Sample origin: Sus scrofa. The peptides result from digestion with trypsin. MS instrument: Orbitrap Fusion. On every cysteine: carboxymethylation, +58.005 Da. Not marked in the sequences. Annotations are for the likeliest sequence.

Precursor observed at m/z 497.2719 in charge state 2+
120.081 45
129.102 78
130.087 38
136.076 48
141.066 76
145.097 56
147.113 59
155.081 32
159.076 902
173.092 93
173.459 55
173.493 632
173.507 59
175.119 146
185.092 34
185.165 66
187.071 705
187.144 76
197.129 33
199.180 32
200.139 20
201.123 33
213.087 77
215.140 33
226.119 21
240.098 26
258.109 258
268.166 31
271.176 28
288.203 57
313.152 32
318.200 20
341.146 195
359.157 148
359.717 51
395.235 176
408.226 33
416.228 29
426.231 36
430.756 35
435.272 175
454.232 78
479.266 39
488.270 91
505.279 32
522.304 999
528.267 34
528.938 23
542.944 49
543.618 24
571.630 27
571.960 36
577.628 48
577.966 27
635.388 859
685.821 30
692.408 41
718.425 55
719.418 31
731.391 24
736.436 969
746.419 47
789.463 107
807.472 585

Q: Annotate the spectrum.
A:
522.304	y(4)
736.436	y(6)
159.076	a(2)
635.388	y(5)
187.071	b(2)
807.472	y(7)
258.109	b(3)
341.146	b(4)-H2O
395.235	y(7)-H2O²⁺
435.272	y(3)
359.157	b(4)
175.119	y(1)
789.463	y(7)-H2O
173.092	internal AT
488.270	parent-H2O²⁺
454.232	b(5)-H2O
187.144	internal TL-CO
288.203	y(2)
145.097	internal AT-CO
718.425	y(6)-H2O
359.717	y(6)-H2O²⁺
120.081	imm F
430.756	y(8)-H2O²⁺
215.140	internal TL
201.123	internal LS
197.129	internal TL-H2O
155.081	internal AT-H2O
505.279	y(4)-NH3
271.176	y(2)-NH3
240.098	b(3)-H2O
318.200	y(5)²⁺

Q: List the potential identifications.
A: DAATLSFLR - 0.99

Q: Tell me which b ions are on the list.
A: b2, b3 and b4.

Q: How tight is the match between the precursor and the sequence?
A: m/z calculated: 497.2718. Resulting error: +0.2 ppm.